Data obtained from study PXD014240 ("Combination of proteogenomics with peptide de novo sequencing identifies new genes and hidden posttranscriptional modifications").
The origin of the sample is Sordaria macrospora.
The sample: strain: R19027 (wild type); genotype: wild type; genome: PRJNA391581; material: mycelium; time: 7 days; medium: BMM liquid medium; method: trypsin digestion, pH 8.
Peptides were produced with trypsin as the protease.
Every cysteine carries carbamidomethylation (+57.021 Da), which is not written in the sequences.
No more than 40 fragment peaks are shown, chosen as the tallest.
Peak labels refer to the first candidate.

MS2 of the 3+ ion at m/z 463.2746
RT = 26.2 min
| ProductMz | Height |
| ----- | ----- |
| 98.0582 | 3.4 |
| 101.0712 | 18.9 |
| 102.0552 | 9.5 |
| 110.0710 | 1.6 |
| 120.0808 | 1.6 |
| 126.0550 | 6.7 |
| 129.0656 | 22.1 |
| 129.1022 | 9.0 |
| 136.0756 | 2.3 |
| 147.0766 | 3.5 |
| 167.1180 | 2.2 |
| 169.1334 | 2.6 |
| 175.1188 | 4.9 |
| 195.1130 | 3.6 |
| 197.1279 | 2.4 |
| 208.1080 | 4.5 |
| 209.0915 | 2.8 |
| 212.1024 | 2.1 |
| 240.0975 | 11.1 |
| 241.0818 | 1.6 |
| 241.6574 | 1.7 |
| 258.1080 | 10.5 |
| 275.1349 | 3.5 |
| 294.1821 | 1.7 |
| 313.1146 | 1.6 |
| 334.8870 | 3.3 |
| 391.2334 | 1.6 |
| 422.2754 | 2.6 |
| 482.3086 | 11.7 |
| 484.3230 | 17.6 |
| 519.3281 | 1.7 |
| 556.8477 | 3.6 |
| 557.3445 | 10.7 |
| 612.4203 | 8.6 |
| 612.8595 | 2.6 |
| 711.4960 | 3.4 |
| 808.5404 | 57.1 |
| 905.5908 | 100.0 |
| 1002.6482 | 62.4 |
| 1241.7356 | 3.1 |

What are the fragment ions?
ion	m/z
y1 +R	175.12
y4 +PVL	484.32
y5 +K	612.42
y6 +V	711.50
y7 +P	808.54
y8 +P	905.59
y9 +P	1002.65
b2 +GA	129.07
b3 +E	258.11
y10-NH3(2+)	557.34
y11-H2O	1241.74
b3-H2O	240.10
a2	101.07
internal PP-CO	167.12
internal PV-CO	169.13
internal PP	195.11
internal PV	197.13
internal PPV	294.18
internal PPPV	391.23
internal PPVK	422.28
internal PPPVK	519.33
imm E	102.06

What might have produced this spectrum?
  GAEQPPPVKPVLR (confident)